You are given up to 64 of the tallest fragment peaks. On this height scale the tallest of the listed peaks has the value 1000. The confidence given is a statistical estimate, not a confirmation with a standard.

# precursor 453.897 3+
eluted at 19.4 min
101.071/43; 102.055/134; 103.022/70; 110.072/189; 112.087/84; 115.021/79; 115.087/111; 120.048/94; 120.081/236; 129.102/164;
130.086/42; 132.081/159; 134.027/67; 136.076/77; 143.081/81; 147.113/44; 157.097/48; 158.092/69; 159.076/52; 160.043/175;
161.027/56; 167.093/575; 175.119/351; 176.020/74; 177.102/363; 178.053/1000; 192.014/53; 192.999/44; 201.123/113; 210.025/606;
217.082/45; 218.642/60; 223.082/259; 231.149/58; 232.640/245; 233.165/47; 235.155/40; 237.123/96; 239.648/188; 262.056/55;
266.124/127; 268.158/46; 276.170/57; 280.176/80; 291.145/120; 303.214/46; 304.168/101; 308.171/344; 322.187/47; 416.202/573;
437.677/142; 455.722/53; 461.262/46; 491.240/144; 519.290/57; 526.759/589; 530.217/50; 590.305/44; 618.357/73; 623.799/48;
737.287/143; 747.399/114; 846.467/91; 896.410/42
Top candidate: IH(+57.02)AASSEEFRR (0.80); else (+57.02)-IHAASSEEFRR (0.10)
The site of the modification is ambiguous.
Observed mass: 1358.669 Da
Annotation, taking the likeliest candidate:
175.119: y1
239.648: y3 2+
304.168: y4 2+
455.722: y7 2+
491.240: y8 2+
526.759: y9 2+
623.799: y10 2+
416.202: y10 3+
308.171: b2
158.092: y1-NH3
461.262: y3-NH3
590.305: y4-NH3
280.176: a2
102.055: E immonium
110.072: H immonium
112.087: R-NH3 immonium
120.081: F immonium

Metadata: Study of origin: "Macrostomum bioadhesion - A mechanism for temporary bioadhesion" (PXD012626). The sample was prepared from Macrostomum lignano. Recorded for this sample: strain: DV1; material: adhesive footprints. Protease: trypsin. Fragmentation was carried out by HCD, with Q Exactive as the instrument.